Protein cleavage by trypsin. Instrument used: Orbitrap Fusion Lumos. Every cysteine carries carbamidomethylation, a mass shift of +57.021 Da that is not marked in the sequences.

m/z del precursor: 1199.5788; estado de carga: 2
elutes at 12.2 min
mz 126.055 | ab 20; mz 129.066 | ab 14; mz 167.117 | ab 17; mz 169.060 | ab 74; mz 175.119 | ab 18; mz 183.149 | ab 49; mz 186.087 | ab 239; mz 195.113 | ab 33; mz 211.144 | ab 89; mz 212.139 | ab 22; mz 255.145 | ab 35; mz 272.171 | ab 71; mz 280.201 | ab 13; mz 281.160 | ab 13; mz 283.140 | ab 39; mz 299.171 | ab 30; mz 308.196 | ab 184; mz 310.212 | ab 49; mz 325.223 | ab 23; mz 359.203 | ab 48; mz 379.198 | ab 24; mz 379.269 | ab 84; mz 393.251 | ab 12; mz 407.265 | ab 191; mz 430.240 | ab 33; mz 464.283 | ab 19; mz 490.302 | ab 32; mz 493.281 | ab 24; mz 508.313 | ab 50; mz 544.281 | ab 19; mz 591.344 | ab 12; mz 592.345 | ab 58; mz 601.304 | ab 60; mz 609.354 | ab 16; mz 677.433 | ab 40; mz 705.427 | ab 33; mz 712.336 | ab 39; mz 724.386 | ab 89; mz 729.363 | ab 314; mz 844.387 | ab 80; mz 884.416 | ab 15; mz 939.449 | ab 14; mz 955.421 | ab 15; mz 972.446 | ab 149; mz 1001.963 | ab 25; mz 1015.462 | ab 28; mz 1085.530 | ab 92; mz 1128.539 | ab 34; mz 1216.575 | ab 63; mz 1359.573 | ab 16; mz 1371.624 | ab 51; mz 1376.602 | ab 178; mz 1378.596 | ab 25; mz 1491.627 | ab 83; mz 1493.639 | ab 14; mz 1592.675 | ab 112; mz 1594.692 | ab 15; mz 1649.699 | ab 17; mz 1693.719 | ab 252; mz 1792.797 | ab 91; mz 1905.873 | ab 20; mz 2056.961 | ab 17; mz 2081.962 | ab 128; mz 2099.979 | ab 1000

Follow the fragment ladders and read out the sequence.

The neutral mass is 2397.143 Da for the 2+ precursor at m/z 1199.5788.

Starting from water plus a proton (19.018), the y series reads from the C-terminus:
y1 175.119: +156.101 = R
y2 272.171: +97.052 = P
y3 359.203: +87.032 = S
y4 430.240: +71.037 = A
y5 544.281: +114.041 = N
y6 601.304: +57.023 = G
y7 729.363: +128.059 = Q
y8 844.387: +115.024 = D
y9 972.446: +128.059 = Q
y10 1085.530: +113.084 = L/I
y11 1216.575: +131.045 = M
y12 1376.602: +160.027 = C(+57.02)
y13 1491.627: +115.025 = D
y14 1592.675: +101.048 = T
y15 1693.719: +101.044 = T
y16 1792.797: +99.078 = V
y17 1905.873: +113.076 = L/I
y19 2099.979: +194.106 = perhaps P + P
Remaining mass between the last y ion and MH+: 298.17 = an unread stretch

The b series is read from the N-terminus and starts from a proton (1.007):
b2 186.087: +185.080 = perhaps A + N, or G + Q (order unknown)
b3 299.171: +113.084 = L/I
b? 705.427: +406.256 = an unread stretch

So far the sequence reads <gap 185.080>L<gap 194.106>LVTTDCMLQDQGNASPR, with masses in place of the unread parts. Read L as L or I.

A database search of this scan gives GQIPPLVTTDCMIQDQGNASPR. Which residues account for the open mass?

The gap of 185.080 is GQ, calculated 185.080.
The gap of 194.106 is PP, calculated 194.106.
Its calculated mass is 2397.142 Da, and the precursor gives 2397.143.

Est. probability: 99%
Peak assignments:
internal-PP-CO: 167.117
b2-NH3: 169.060
y1: 175.119
internal-IP-CO: 183.149
b2: 186.087
internal-PP: 195.113
internal-IP: 211.144
y2-NH3: 255.145
y2: 272.171
b3-H2O: 281.160
b3: 299.171
internal-IPP: 308.196
internal-PLV: 310.212
y3: 359.203
b4-NH3: 379.198
internal-PPLV: 407.265
y4: 430.240
internal-PPLVT: 508.313
y5: 544.281
y6: 601.304
a7: 677.433
b7: 705.427
y7-NH3: 712.336
y7: 729.363
y8: 844.387
y9-NH3: 955.421
y9: 972.446
y18++: 1001.963
y10: 1085.530
y11: 1216.575
y12-NH3: 1359.573
y12: 1376.602
y13: 1491.627
y14: 1592.675
y15: 1693.719
y16: 1792.797
y17: 1905.873
y19-H2O: 2081.962
y19: 2099.979